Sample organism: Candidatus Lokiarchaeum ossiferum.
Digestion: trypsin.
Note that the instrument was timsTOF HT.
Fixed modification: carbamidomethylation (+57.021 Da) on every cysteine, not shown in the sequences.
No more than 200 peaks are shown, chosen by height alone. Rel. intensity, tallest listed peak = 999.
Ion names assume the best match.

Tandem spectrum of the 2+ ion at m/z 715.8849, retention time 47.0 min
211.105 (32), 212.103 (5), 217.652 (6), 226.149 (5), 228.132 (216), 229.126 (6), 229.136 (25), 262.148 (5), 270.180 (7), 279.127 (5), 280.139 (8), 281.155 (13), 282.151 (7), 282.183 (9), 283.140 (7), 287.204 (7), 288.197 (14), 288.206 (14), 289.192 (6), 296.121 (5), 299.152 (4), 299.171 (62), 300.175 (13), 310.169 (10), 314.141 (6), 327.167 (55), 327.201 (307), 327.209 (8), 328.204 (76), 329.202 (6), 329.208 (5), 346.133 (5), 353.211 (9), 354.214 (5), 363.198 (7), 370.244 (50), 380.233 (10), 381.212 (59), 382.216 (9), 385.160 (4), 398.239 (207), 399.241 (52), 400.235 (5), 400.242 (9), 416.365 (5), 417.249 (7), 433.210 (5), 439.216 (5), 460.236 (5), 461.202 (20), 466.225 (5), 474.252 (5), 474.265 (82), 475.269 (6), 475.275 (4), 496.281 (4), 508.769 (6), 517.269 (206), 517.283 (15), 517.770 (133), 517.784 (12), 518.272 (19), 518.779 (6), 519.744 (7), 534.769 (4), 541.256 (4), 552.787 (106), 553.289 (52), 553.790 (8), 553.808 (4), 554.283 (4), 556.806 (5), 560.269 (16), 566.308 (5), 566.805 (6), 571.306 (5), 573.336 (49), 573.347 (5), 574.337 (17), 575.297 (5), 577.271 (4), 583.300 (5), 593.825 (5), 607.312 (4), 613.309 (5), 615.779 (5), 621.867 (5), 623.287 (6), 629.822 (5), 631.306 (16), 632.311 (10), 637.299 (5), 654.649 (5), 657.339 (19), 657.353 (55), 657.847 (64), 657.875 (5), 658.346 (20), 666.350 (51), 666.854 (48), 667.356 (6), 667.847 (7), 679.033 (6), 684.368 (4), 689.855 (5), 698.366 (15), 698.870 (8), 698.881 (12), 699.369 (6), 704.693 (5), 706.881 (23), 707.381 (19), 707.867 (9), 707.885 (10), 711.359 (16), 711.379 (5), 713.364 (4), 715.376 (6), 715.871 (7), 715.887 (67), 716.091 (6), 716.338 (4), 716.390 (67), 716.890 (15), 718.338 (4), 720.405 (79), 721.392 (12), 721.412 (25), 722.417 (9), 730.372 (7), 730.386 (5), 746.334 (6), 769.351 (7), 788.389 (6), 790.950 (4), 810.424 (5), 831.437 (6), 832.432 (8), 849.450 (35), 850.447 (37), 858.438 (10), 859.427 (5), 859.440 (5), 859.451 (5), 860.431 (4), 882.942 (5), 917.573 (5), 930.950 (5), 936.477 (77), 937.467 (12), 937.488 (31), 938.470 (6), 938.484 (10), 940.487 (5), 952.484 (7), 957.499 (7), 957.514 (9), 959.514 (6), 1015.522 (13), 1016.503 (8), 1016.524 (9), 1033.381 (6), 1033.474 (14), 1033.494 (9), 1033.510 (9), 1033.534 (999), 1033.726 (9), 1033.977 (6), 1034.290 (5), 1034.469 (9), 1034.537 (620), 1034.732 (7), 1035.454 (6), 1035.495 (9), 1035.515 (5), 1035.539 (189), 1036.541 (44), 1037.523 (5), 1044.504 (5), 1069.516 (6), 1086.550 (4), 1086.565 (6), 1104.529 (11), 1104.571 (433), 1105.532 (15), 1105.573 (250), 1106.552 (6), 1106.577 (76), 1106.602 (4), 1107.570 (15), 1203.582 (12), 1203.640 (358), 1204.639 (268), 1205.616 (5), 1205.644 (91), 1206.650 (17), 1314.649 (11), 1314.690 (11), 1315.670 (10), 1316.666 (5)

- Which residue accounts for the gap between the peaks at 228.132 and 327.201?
  Observed difference: 99.069. Matching residue: valine (V). Residue mass: 99.068.

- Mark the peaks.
  288.206 y2 +LR; 417.249 y3 +E; 474.265 y4 +G; 573.336 y5 +V; 720.405 y6 +F; 849.450 y7 +E; 936.477 y8 +S; 1033.534 y9 +P; 517.269 y9 2+; 1104.571 y10 +A; 552.787 y10 2+; 1203.640 y11 +V; 666.350 y12 2+ +Q; 228.132 b2 +VQ; 327.201 b3 +V; 398.239 b4 +A; 711.359 b7 +PSE; 858.438 b8 +F; 957.499 b9 +V; 831.437 y7-H2O; 832.432 y7-NH3; 460.236 y8-NH3 2+; 1015.522 y9-H2O; 1016.503 y9-NH3; 1086.565 y10-H2O; 1314.649 y12-NH3; 657.353 y12-H2O 2+; 657.847 y12-NH3 2+; 211.105 b2-NH3; 380.233 b4-H2O; 381.212 b4-NH3; 940.487 b9-NH3; 370.244 a4; 706.881 precursor-H2O 2+; 715.887 precursor 2+; 299.171 internal-QVA; 433.210 internal-EFVG; 461.202 internal-PSEF; 560.269 internal-PSEFV; 229.136 b2 13C; 300.175 internal-QVA 13C; 328.204 b3 13C; 329.208 b3 13C2; 382.216 b4-NH3 13C; 399.241 b4 13C; 400.242 b4 13C2; 475.269 y4 13C; 517.770 y9 2+ 13C; 518.272 y9 2+ 13C2; 553.289 y10 2+ 13C; 553.790 y10 2+ 13C2; 574.337 y5 13C; 658.346 y12-NH3 2+ 13C; 666.854 y12 2+ 13C; 667.356 y12 2+ 13C2; 707.381 precursor-H2O 2+ 13C; 707.885 precursor-H2O 2+ 13C2; 716.390 precursor 2+ 13C; 716.890 precursor 2+ 13C2; 721.412 y6 13C; 722.417 y6 13C2; 850.447 y7 13C; 859.440 b8 13C; 937.488 y8 13C; 938.484 y8 13C2; 1016.524 y9-H2O 13C; 1105.573 y10 13C; 1106.577 y10 13C2; 1204.639 y11 13C; 1205.644 y11 13C2; 1206.650 y11 13C3

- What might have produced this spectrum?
  VQVAPSEFVGELR [99%]

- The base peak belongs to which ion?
  Peak at m/z 1033.534, assigned y9: the last 9 residues (PSEFVGELR), charge 1+.

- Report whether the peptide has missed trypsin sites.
  The peptide contains none.

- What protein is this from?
  Elongation factor 1-alpha (tuf, A0ABY6HQ50), residues 267 to 279.

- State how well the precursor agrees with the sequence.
  A theoretical m/z of 715.8855 puts the error at -0.9 ppm.